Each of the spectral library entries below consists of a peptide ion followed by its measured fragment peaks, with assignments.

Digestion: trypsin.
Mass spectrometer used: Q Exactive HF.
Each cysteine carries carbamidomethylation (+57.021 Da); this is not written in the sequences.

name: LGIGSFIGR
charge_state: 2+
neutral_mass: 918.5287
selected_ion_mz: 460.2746
mass_to_charge: [69.0708, 70.0659, 70.7065, 72.0816, 74.0609, 84.0816, 86.0972, 91.0550, 97.1922, 110.0718, 120.0813, 129.1028, 130.0866, 136.0761, 143.1184, 147.1131, 159.0924, 171.1132, 173.1292, 175.1194, 200.1399, 201.1242, 204.1346, 228.1342, 232.1407, 233.1656, 235.1080, 261.1601, 274.1196, 292.1300, 328.1971, 345.2256, 394.7264, 492.2932, 579.3266, 618.3373, 636.3478, 749.4323, 806.4531]
i: [16, 53, 14, 58, 14, 20, 999, 10, 14, 13, 68, 51, 11, 12, 64, 15, 11, 88, 21, 47, 40, 16, 14, 14, 25, 16, 36, 13, 12, 10, 11, 25, 12, 26, 47, 18, 294, 40, 133]
ion: [null, null, null, null, null, null, "immonium L/I", null, null, null, "immonium F", null, null, null, "a2", null, null, "b2", null, "y1", null, null, null, "internal GIG", "y2", "internal FI-CO", "internal SF", "internal FI", "internal GSF-H2O", "internal GSF", "y3-NH3", "y3", "y8-H2O^2", "y4", "y5", "y6-H2O", "y6", "y7", "y8"]
Confidence in the match: 0.99

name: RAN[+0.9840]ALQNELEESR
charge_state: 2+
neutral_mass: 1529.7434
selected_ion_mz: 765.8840
mass_to_charge: [110.0719, 112.0873, 115.0869, 129.1027, 131.0821, 136.0759, 141.1028, 157.1086, 158.0927, 159.0769, 175.1195, 195.0887, 201.0870, 228.1464, 245.1249, 257.1263, 262.1516, 272.1245, 275.1263, 288.1191, 326.1478, 343.1728, 356.1581, 359.1577, 391.1949, 414.2093, 449.7260, 527.2996, 531.2599, 540.2675, 608.7994, 633.3204, 655.3526, 685.3643, 748.8564, 749.3576, 756.8782, 757.3687, 769.4006, 786.4107, 787.4177, 876.4024, 898.4376, 899.4620, 900.4932, 942.4679, 987.5209, 1004.4597, 1011.5180, 1044.5521, 1079.5172, 1100.5649, 1101.5709, 1140.5702, 1141.5552, 1171.5945, 1172.6121, 1188.5907, 1241.6068, 1243.6233, 1269.6090, 1303.6094, 1356.6278, 1374.6412]
i: [172, 120, 75, 98, 76, 92, 58, 55, 76, 175, 385, 59, 54, 63, 108, 49, 638, 55, 62, 116, 98, 625, 50, 95, 182, 73, 60, 50, 52, 73, 71, 94, 80, 253, 76, 76, 197, 999, 86, 128, 137, 69, 138, 87, 106, 78, 51, 59, 109, 80, 91, 114, 306, 145, 104, 75, 127, 350, 98, 52, 255, 80, 72, 89]
ion: [null, "immonium R-NH3", null, null, null, null, null, "y1-H2O", "y1-NH3", null, "y1", null, null, "b2", "y2-NH3", null, "y2", null, null, null, "b3-NH3", "b3", null, null, "y3", "b4", "b8^2", "b5", null, null, null, "y5", "b6", null, null, null, "precursor-H2O^2", "precursor-NH3^2", "b7", null, null, "y7", "b8", null, null, null, null, "y8", "b9", null, null, null, null, "b10", null, null, null, "y10", "a11", null, "b11", "y11", "b12", "y12"]
Confidence in the match: 0.99